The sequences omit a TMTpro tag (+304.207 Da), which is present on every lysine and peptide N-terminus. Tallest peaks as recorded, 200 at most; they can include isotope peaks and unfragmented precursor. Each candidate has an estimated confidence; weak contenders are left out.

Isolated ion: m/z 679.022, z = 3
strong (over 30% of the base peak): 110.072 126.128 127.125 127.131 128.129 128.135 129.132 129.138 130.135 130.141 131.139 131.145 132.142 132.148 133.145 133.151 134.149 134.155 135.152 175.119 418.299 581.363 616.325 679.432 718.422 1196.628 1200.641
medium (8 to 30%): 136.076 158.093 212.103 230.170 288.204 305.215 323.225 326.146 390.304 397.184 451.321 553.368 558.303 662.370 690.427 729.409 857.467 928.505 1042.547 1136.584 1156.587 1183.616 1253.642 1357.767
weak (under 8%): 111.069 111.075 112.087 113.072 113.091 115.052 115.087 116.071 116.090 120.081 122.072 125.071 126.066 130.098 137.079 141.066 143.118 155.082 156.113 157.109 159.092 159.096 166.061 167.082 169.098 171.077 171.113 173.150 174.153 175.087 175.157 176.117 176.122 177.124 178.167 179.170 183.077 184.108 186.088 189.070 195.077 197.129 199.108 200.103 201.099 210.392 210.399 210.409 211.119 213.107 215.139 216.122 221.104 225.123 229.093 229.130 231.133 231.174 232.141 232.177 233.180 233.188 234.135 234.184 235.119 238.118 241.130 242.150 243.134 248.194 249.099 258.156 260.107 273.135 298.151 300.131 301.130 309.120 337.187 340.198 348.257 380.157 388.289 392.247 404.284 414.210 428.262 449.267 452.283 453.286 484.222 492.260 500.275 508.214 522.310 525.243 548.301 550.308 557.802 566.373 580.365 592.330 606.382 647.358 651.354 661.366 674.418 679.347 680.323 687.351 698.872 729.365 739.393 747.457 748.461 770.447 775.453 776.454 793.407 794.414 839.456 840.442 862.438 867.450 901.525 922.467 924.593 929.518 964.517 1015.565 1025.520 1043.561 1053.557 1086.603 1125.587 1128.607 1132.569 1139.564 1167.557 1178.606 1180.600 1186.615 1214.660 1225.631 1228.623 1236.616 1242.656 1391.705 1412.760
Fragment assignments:
y1 175.119
y7 793.407
b1 418.299
b2 581.363
b3 718.422
b7++ 557.802
b8 1242.656
b10 1412.760
y1-H2O 157.109
y1-NH3 158.093
y6-CH4SO 616.325
y7-CH4SO 729.409
y8-CH4SO 857.467
y9-CH4SO 928.505
y10-CH4SO 1042.547
y11-CH4SO 1156.587
y12-CH4SO 1253.642
b8-NH3 1225.631
b14-NH3++ 922.467
a1 390.304
a2 553.368
a3 690.427
a8 1214.660
internal NNA 300.131
internal PNN 326.146
internal PNNA 397.184
internal PNNAQ 525.243
imm. H 110.072
imm. R-NH3 112.087
imm. Y 136.076
cleaved tag 305.215
tag reporter 126.128
tag reporter 127.125
tag reporter 127.131
tag reporter 128.129
tag reporter 128.135
tag reporter 129.132
tag reporter 129.138
tag reporter 130.135
tag reporter 130.141
tag reporter 131.139
tag reporter 131.145
tag reporter 132.142
tag reporter 132.148
tag reporter 133.145
tag reporter 133.151
tag reporter 134.149
tag reporter 134.155
tag reporter 135.152
imm. H isotope 111.075
imm. R-NH3 isotope 113.091
imm. Y isotope 137.079
y1-NH3 isotope 159.096
y1 isotope 176.122
y1 2nd isotope 177.124
Putative IDs: {"LYHPNNAQLGM[Oxidation]AVMR": "65%", "LYHPNNAQLGMAVM[Oxidation]R": "30%"}
Source protein: Histone-lysine N-methyltransferase SMYD1 (SMYD1, Q8NB12) | Taxon: Homo sapiens | Observed mass: 2034.044 Da

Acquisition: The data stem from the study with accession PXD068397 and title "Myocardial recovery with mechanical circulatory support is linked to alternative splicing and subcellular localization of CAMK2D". This sample is of Homo sapiens origin. enzyme=trypsin. Analysis was carried out on Q Exactive HF-X. Charge deconvolution was applied to those fragments whose charge was readable.